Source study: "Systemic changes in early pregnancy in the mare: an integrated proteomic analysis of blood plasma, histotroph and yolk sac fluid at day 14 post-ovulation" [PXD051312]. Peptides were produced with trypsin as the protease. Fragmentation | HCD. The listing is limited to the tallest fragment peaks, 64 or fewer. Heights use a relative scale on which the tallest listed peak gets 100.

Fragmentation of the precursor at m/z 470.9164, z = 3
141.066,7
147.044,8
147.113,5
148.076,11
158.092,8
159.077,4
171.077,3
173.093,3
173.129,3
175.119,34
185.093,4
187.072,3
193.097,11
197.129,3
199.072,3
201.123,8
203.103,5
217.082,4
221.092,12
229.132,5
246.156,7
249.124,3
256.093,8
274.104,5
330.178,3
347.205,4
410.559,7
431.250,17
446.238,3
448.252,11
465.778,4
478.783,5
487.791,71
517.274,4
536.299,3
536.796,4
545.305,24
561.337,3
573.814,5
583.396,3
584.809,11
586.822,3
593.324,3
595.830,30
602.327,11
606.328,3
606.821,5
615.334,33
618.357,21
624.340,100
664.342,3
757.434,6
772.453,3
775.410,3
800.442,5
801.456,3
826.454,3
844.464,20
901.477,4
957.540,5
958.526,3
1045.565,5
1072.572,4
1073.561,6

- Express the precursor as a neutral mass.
  1409.727 Da, obtained as 3 × (m/z − 1.00728).

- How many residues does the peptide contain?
  Residue count: 13.

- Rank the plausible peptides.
  * YGTDLSRGLTTAR (confidence 99%)

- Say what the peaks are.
  internal-GT-H2O	141.066
y1-NH3	158.092
internal-GT	159.077
internal-TA	173.093
internal-LS-CO	173.129
y1	175.119
internal-TT-H2O	185.093
a2	193.097
internal-TD-H2O	199.072
internal-LS	201.123
internal-TT	203.103
internal-TD	217.082
b2	221.092
y2-NH3	229.132
y2	246.156
internal-GTD-H2O	256.093
internal-GTD	274.104
y3-NH3	330.178
y3	347.205
y8 2+	431.250
y4	448.252
y9-H2O 2+	478.783
y9 2+	487.791
y10-H2O 2+	536.299
y10-NH3 2+	536.796
y10 2+	545.305
y5	561.337
y11-H2O 2+	586.822
y11 2+	595.830
y12-H2O 2+	615.334
y6	618.357
y12 2+	624.340
y7-NH3	757.434
y8-NH3	844.464
y10-NH3	1072.572

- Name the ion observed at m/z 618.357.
  The m/z 618.357 peak is y6, meaning the last 6 residues (GLTTAR), charge 1+.

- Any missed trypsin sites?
  Missed cleavages: 1; C-terminal to R7.

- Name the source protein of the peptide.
  Sodium/potassium-transporting ATPase subunit alpha-1 (ATP1A1, P18907), residues 53 to 65 (shared; other genes: 1).

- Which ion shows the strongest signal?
  That peak, m/z 624.340, is y12 2+: the last 12 residues (GTDLSRGLTTAR), charge 2+.